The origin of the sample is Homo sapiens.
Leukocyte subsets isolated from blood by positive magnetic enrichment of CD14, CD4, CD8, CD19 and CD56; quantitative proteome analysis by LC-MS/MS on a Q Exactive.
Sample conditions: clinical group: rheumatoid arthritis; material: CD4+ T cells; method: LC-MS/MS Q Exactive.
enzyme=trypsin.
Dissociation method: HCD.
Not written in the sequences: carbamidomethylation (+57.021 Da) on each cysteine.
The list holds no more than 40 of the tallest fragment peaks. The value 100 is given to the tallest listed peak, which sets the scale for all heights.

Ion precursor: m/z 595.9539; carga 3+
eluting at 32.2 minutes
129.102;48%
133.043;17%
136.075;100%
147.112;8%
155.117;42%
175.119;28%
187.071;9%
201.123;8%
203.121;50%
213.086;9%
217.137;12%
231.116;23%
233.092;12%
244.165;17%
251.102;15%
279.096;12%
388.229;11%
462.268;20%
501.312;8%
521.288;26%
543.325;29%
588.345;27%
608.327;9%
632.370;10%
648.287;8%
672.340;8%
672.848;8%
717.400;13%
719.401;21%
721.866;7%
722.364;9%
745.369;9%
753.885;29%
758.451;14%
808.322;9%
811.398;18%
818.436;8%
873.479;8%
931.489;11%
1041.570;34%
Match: YDYQRQPDSGISSIR picked at isotope +1
Confidence: 90%
Lower-ranked matches: none
Chemical formula: C76H117N23O27 | Explained intensity: 37% | Backbone bonds with an ion: 8 of 14 | From protein: Dolichyl-diphosphooligosaccharide--protein glycosyltransferase subunit 1 (RPN1, P04843) | Protein positions: 264-278
Peak labels:
m/z 136.075: Imm-Y
m/z 175.119: y1
m/z 251.102: a2
m/z 279.096: b2
m/z 462.268: y4
m/z 608.327: y11^2+
m/z 632.370: y6
m/z 719.401: y7
m/z 745.369: y13-NH3^2+
m/z 753.885: y13^2+
m/z 811.398: y14^2+
m/z 931.489: y9